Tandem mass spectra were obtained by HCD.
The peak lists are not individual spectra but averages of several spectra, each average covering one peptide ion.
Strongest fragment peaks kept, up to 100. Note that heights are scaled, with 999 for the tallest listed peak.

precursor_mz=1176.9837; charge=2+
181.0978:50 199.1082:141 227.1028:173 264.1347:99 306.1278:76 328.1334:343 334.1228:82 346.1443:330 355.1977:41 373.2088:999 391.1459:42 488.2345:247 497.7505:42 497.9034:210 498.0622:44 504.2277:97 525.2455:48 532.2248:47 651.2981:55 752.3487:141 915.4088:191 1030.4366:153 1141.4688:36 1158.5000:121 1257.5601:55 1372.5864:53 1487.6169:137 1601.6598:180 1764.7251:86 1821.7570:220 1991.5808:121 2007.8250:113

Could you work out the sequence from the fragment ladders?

In neutral form, the 2+ precursor at m/z 1176.9837 has a mass of 2351.953 Da.

In the y series, reading runs from the C-terminus and begins at water plus a proton (19.018):
y 373.2088: +354.1910 = a gap, left open
y 488.2345: +115.0257 = D
y 651.2981: +163.0636 = Y
y 752.3487: +101.0506 = T
y 915.4088: +163.0601 = Y
y 1030.4366: +115.0278 = D
y 1158.5000: +128.0634 = Q
y 1257.5601: +99.0601 = V
y 1372.5864: +115.0263 = D
y 1487.6169: +115.0305 = D
y 1764.7251: +277.1082 = a gap that fits N + Y (order open)
y 1821.7570: +57.0319 = G
y 2007.8250: +186.0680 = W
Gap from the last y ion to MH+: 345.14 = a gap, left open

b fragments, read from the N-terminus, starting with one proton (1.007):
b2 199.1082: +198.1009 = a gap that fits P + T (order open)
b3 346.1443: +147.0361 = M(+15.99)
b4 532.2248: +186.0805 = W

From these steps alone: [198.1009 Da]M[Oxidation]WG[277.1082 Da]DDVQDYTYD[354.1910 Da].

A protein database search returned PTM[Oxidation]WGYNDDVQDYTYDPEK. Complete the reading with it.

- PT: calculated 198.100, observed 198.1009
- YN: calculated 277.106, observed 277.1082
- PEK: calculated 354.190, observed 354.1910
The whole peptide comes to 2351.953 Da, against 2351.953 measured.

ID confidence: almost certain
Matched peaks: 373.2088 is y3, 328.1334 is b3-H2O, 346.1443 is b3, 488.2345 is y4, 1821.7570 is y15, 915.4088 is y7, 227.1028 is int. PE, 1030.4366 is y8, 199.1082 is b2, 752.3487 is y6, 1487.6169 is y12, 1158.5000 is y9, 2007.8250 is y16, 504.2277 is a4, 1764.7251 is y14, 334.1228 is int. M[Oxidation]W, 306.1278 is int. M[Oxidation]W-CO, 651.2981 is y5, 1257.5601 is y10, 1372.5864 is y11, 181.0978 is b2-H2O, 525.2455 is b5-CH4SO, 532.2248 is b4, 391.1459 is int. M[Oxidation]WG, 355.1977 is y3-H2O, 1141.4688 is y9-NH3